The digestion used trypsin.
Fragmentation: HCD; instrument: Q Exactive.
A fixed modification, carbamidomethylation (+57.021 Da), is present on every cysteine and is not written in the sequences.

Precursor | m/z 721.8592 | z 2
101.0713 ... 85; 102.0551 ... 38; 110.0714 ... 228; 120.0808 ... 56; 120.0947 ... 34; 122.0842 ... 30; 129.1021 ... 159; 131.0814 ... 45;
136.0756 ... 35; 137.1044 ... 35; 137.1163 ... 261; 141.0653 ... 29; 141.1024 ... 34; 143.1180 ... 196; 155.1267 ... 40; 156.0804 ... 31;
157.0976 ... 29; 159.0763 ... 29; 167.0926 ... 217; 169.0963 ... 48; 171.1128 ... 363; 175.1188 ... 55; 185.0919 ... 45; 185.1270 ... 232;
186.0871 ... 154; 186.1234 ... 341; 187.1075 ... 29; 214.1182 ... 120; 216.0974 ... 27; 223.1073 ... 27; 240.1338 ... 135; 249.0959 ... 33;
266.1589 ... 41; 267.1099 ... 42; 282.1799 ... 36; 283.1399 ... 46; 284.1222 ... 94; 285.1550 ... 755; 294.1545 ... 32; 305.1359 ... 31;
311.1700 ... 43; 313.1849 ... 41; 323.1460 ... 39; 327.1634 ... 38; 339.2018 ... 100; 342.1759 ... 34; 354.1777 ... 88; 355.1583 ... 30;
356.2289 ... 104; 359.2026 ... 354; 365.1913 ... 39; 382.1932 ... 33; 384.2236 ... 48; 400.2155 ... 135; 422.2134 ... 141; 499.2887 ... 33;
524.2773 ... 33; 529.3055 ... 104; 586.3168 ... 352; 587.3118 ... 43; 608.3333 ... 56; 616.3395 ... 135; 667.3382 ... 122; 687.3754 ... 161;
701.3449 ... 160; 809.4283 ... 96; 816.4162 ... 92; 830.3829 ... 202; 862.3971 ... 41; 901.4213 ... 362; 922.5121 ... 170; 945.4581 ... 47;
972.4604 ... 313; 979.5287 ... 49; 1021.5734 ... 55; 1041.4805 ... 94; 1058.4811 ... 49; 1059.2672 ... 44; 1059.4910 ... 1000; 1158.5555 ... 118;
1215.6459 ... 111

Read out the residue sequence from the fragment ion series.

Precursor m/z = 721.8592, charge = 2+, neutral mass = 1441.704 Da.

Reading from the C-terminal end, the y series starts at water plus a proton (19.018):
y1 185.1270: +166.1092 = R(+10.01)
y2 313.1849: +128.0579 = Q
y3 400.2155: +87.0306 = S
y4 499.2887: +99.0732 = V
y5 586.3168: +87.0281 = S
y6 701.3449: +115.0281 = D
y7 830.3829: +129.0380 = E
y8 901.4213: +71.0384 = A
y9 972.4604: +71.0391 = A
y10 1059.4910: +87.0306 = S
y11 1158.5555: +99.0645 = V
Whole peptide (MH+) minus the last y ion: 284.16 = a gap that could be Q + R

Reading from the N-terminal end, the b series starts at a proton (1.007):
b2 171.1128: +170.1055 = a gap that could be A + V, or G + L/I
b3 285.1550: +114.0422 = N
b4 384.2236: +99.0686 = V

That gives {170.1055}NVSAAEDSVSQR[+10.0083]; these steps do not settle the rest.

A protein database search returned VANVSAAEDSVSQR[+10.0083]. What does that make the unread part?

The gap of 170.1055 is VA, calculated 170.106.
The peptide's calculated mass is 1441.704 Da.

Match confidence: confident
Fragment ions: 185.1270 y1 +R[+10.0083], 313.1849 y2 +Q, 400.2155 y3 +S, 499.2887 y4 +V, 586.3168 y5 +S, 701.3449 y6 +D, 830.3829 y7 +E, 901.4213 y8 +A, 972.4604 y9 +A, 1059.4910 y10 +S, 1158.5555 y11 +V, 171.1128 b2 +VA, 285.1550 b3 +N, 384.2236 b4 +V, 1041.4805 y10-H2O, 524.2773 b6-H2O, 143.1180 a2, 356.2289 a4, 131.0814 internal SA-CO, 141.0653 internal SA-H2O, 159.0763 internal SA, 169.0963 internal VS-H2O, 186.0871 internal AN, 186.1234 internal NV-CO, 187.1075 internal VS, 214.1182 internal NV, 216.0974 internal SQ, 101.0713 immonium Q, 102.0551 immonium E